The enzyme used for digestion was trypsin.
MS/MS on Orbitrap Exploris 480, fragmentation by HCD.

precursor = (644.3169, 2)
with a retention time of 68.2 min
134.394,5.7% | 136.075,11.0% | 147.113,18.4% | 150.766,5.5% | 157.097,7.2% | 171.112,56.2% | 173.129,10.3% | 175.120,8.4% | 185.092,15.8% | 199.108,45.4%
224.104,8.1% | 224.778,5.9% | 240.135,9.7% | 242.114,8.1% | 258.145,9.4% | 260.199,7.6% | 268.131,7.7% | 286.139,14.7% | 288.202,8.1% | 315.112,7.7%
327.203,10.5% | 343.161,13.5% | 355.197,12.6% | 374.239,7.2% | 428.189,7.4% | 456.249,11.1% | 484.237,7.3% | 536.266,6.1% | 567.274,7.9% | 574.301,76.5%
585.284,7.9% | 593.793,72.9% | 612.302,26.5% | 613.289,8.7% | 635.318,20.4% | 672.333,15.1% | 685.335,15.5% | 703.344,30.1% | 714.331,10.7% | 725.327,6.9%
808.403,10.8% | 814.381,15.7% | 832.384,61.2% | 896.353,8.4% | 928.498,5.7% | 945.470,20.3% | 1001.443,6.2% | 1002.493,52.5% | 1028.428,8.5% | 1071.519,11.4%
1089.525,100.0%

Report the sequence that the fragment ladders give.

The precursor at m/z 644.3169 with charge 2+ has a neutral mass of 1286.619 Da.

With water plus a proton (19.018) as the starting point, the y ladder from the C-terminus reads:
y1 147.113: +128.095 = K
y2 260.199: +113.086 = L/I
y3 374.239: +114.040 = N
y5 574.301: +200.062 = a gap consistent with A + E
y6 703.344: +129.043 = E
y7 832.384: +129.040 = E
y8 945.470: +113.086 = L/I
y9 1002.493: +57.023 = G
y10 1089.525: +87.032 = S
Spacing between the final y ion and MH+: 198.10 = a gap consistent with P + T

b ladder from the N-terminus, baseline proton = 1.007:
b2 199.108: +198.101 = a gap consistent with P + T
b3 286.139: +87.031 = S
b4 343.161: +57.022 = G
b5 456.249: +113.088 = L/I
b6 585.284: +129.035 = E
b7 714.331: +129.047 = E
b? 1028.428: +314.097 = a gap that this step does not resolve
Last b ion to whole peptide (MH+, less water): 241.19 = a gap consistent with K + L/I

Partial sequence: [198.101 Da]SGLEE[200.062 Da]NLK. Mass does not tell L from I, so L stands for either.

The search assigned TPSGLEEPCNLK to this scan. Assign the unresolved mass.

198.101 = TP (calculated 198.100)
200.062 = PC (calculated 200.062)
The whole peptide comes to 1286.618 Da, against 1286.619 measured.

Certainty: 99%
Fragment annotation: [(147.113, "y1"), (157.097, "internal PS-CO"), (171.112, "a2"), (185.092, "internal PS"), (199.108, "b2"), (224.104, "internal PSG-H2O"), (242.114, "internal PSG"), (258.145, "a3"), (260.199, "y2"), (268.131, "b3-H2O"), (286.139, "b3"), (315.112, "internal PCN"), (343.161, "b4"), (355.197, "internal PSGL"), (374.239, "y3"), (456.249, "b5"), (484.237, "internal PSGLE"), (536.266, "y10-H2O^2"), (567.274, "b6-H2O"), (574.301, "y5"), (585.284, "b6"), (593.793, "y11^2"), (685.335, "y6-H2O"), (703.344, "y6"), (714.331, "b7"), (814.381, "y7-H2O"), (832.384, "y7"), (945.470, "y8"), (1002.493, "y9"), (1028.428, "b10"), (1071.519, "y10-H2O"), (1089.525, "y10")]